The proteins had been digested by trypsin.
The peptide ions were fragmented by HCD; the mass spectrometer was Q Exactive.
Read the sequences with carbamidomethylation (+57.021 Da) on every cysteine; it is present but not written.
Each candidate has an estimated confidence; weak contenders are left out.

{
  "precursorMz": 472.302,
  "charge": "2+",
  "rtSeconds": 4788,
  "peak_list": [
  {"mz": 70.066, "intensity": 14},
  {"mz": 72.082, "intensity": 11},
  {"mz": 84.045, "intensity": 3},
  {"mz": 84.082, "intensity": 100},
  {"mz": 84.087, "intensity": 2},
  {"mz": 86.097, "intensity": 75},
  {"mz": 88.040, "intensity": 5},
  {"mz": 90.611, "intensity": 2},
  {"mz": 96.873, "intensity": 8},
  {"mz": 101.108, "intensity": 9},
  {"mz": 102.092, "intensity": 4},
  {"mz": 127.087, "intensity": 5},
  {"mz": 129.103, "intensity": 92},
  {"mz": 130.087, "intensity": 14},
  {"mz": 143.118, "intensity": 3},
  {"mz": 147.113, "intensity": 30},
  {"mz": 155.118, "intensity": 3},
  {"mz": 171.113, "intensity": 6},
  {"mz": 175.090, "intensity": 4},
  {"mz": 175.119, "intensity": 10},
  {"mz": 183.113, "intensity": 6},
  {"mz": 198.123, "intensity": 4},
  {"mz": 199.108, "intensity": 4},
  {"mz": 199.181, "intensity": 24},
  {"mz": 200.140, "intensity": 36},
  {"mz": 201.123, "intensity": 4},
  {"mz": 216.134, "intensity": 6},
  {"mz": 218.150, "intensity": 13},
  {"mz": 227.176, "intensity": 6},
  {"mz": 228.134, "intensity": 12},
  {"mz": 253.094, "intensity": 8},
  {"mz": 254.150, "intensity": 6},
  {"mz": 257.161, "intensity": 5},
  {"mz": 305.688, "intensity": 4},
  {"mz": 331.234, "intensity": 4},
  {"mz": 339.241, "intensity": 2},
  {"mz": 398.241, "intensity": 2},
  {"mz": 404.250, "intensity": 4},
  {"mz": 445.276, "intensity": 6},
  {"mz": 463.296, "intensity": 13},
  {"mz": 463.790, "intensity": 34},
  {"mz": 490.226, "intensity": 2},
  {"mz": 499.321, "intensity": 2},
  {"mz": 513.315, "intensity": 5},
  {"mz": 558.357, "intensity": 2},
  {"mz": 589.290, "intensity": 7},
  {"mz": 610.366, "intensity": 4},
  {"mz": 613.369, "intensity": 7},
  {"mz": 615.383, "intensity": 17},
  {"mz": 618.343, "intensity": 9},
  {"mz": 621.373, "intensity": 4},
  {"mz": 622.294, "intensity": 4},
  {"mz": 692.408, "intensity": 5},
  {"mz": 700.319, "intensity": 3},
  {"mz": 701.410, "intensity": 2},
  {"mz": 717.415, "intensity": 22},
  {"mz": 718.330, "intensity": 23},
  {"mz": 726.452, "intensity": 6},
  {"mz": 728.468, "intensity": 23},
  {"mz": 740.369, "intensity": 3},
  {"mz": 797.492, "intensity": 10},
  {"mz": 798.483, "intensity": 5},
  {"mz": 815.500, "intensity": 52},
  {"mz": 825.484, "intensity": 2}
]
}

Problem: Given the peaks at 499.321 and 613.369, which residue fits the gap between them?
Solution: The separation is 114.048, consistent with asparagine (N) at residue mass 114.043.

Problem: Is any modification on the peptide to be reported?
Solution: No.

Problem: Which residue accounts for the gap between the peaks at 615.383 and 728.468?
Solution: The residue mass of leucine or isoleucine (L/I) is 113.084, which matches the gap of 113.085.

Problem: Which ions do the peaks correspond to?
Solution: 147.113 -> y1 +K, 218.150 -> y2 +A, 331.234 -> y3 +L, 445.276 -> y4 +N, 558.357 -> y5 +I, 615.383 -> y6 +G, 728.468 -> y7 +L, 815.500 -> y8 +S, 216.134 -> b2 +KS, 499.321 -> b5 +LGI, 613.369 -> b6 +N, 726.452 -> b7 +L, 797.492 -> b8 +A, 129.103 -> y1-18, 130.087 -> y1-17, 200.140 -> y2-18, 201.123 -> y2-17, 198.123 -> b2-18, 199.108 -> b2-17, 101.108 -> a1, 463.296 -> prec-18^2, 463.790 -> prec-17^2, 143.118 -> internal LG-28, 171.113 -> internal LG, 228.134 -> internal IN, 398.241 -> internal LGIN, 84.082 -> imm. K-17, 86.097 -> imm. L/I

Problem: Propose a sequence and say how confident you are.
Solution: {"KSLGINLAK": 0.99}

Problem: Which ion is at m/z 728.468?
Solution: What appears at m/z 728.468 is y7, namely the last 7 residues (LGINLAK), charge 1+.